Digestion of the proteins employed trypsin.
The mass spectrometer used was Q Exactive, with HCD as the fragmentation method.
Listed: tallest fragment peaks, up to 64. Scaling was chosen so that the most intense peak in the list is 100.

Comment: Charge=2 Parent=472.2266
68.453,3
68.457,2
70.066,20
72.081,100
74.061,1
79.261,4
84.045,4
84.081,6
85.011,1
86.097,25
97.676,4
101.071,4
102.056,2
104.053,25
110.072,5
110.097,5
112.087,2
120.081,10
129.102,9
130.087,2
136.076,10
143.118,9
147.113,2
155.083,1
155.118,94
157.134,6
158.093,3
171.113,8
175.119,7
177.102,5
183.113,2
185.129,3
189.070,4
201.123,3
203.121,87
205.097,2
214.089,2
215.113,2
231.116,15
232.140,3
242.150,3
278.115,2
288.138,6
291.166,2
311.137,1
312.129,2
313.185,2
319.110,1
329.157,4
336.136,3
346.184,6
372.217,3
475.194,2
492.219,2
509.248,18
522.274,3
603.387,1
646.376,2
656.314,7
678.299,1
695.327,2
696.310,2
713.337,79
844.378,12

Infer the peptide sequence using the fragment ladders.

The precursor at m/z 472.2266, charge 2+, has a neutral mass of 942.439 Da.

y fragments, read from the C-terminus, starting with one water and one proton (19.018):
y1 175.119: +156.101 = R
y2 232.140: +57.021 = G
y3 346.184: +114.044 = N
y4 509.248: +163.064 = Y
y5 656.314: +147.066 = F
y6 713.337: +57.023 = G
y7 844.378: +131.041 = M
Interval from the last y ion to the full peptide (MH+): 99.07 = V

b ions: N-terminus first, starting mass one proton (1.007):
b2 231.116: +230.109 = a gap (could be E + T, or M + V, in either order)
b3 288.138: +57.022 = G

Sequence matched: VMGFYNGR (theoretical mass 942.438 Da).

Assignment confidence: high
Peak assignments: 72.08 Imm-V, 104.05 Imm-M, 112.09 Imm-R-NH3, 120.08 Imm-F, 136.08 Imm-Y, 158.09 y1-NH3, 175.12 y1, 177.10 int(GF-CO), 189.07 int(MG), 203.12 a2, 205.10 int(GF), 215.11 y2-NH3, 231.12 b2, 232.14 y2, 278.12 int(YN), 288.14 b3, 311.14 int(FY), 329.16 y3-NH3, 336.14 int(MGF), 346.18 y3, 492.22 y4-NH3, 509.25 y4, 656.31 y5, 696.31 y6-NH3, 713.34 y6, 844.38 y7